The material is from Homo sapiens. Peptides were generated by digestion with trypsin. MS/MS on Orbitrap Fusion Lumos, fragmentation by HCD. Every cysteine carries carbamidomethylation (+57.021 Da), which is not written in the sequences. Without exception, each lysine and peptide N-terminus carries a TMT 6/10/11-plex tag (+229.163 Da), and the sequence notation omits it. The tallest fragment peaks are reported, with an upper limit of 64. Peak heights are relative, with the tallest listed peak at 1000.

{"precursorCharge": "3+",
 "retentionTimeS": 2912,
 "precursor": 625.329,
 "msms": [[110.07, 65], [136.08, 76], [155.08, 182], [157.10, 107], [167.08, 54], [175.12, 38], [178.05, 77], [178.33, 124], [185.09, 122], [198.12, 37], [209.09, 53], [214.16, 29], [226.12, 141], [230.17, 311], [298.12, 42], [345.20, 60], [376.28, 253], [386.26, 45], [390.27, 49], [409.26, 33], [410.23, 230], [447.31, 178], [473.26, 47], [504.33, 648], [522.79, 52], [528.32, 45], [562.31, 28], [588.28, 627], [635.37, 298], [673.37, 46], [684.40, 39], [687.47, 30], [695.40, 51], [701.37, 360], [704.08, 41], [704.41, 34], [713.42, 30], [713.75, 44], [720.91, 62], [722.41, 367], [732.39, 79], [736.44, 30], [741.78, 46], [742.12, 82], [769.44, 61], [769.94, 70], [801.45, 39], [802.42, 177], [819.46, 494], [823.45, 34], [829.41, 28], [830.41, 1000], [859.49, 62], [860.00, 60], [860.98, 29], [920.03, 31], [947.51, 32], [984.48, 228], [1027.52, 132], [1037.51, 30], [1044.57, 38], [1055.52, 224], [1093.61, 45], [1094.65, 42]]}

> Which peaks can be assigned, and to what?
376.28 y_1 +K, 447.31 y_2 +A, 504.33 y_3 +G, 635.37 y_4 +M, 722.41 y_5 +S, 819.46 y_6 +P, 410.23 y_6(2+), 947.51 y_8 +GA, 1044.57 y_9 +P, 522.79 y_9(2+), 345.20 b_1 +D, 473.26 b_2 +Q, 588.28 b_3 +D, 701.37 b_4 +L, 830.41 b_5 +E, 984.48 b_7 +PG, 1055.52 b_8 +A, 801.45 y_6-H2O, 1037.51 b_8-H2O, 673.37 a_4, 802.42 a_5, 1027.52 a_8, 155.08 internal PG, 157.10 internal PS-CO, 167.08 internal PS-H2O, 185.09 internal PS, 226.12 internal PGA, 230.17 cleaved tag

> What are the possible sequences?
DQDLEPGAPSMGAK (prob. 99%)

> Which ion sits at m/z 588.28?
m/z 588.28 = b_3; the first 3 residues (DQD), charge 1+.